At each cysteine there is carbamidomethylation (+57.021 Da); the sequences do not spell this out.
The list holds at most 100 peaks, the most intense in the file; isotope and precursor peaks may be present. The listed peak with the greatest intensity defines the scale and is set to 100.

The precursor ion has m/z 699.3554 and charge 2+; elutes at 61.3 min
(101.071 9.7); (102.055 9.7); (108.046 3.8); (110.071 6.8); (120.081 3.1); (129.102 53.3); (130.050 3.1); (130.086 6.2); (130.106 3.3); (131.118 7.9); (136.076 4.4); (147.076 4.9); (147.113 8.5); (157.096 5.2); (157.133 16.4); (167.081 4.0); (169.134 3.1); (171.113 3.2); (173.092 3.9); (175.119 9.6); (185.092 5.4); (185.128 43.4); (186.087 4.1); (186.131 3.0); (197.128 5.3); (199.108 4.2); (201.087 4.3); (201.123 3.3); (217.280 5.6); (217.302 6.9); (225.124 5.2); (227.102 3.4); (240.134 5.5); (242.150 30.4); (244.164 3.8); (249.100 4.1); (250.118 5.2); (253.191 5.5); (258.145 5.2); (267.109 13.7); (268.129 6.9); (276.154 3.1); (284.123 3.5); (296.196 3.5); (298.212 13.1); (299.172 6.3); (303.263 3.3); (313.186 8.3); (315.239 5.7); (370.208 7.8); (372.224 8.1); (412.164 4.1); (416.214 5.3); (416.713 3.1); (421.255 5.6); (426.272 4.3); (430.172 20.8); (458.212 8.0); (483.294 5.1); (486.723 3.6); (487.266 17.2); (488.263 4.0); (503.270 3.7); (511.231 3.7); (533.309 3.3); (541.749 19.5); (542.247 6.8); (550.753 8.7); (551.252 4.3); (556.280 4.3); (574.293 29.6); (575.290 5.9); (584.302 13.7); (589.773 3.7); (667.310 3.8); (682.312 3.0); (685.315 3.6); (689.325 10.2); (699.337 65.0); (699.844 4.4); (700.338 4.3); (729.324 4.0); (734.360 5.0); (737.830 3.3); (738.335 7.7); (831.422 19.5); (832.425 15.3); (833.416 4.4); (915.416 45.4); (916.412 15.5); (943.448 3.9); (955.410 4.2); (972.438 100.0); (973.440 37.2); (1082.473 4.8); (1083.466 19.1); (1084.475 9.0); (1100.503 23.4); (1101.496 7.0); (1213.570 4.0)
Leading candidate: LAIQGPEDSPSRQ
Match confidence: very high
Mods: none
Elemental formula: C58H96N18O22
Precursor error: +1.1 ppm
Cleavages seen: 8 of 12
From protein: Myeloid leukemia factor 2 (MLF2, Q15773)
Residues: 230-242
Organism: Homo sapiens
Peaks accounted for:
ion	m/z
y1	147.08
y4	487.27
y5	574.29
y6	689.33
y8	915.42
y8^2+	458.21
y9	972.44
y9^2+	486.72
y10	1100.50
y10^2+	550.75
y11	1213.57
b2	185.13
b3	298.21
b4	426.27
b5	483.29
y1-NH3	130.05
y5-H2O	556.28
y9-NH3	955.41
y10-H2O	1082.47
y10-NH3	1083.47
y10-H2O^2+	541.75
a2	157.13
int SP-CO	157.10
int SP-H2O	167.08
int SP	185.09
int QG	186.09
int PE-CO	199.11
int PE	227.10
int IQ	242.15
int GPE	284.12
int IQG	299.17
int AIQ	313.19
int AIQG	370.21
imm Q	101.07
imm E	102.06
b2 isotope	186.13
y10-H2O^2+ isotope	542.25
y10^2+ isotope	551.25
y8 isotope	916.41
y9 isotope	973.44
y10-NH3 isotope	1084.48
y10 isotope	1101.50

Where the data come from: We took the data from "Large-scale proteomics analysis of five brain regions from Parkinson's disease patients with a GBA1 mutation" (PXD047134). This one is from Homo sapiens. Conditions of this sample: material: brain tissue; clinical group: idiopathic Parkinson's disease. Protein cleavage by trypsin. Instrument used: Q Exactive HF. Fragmentation used: HCD.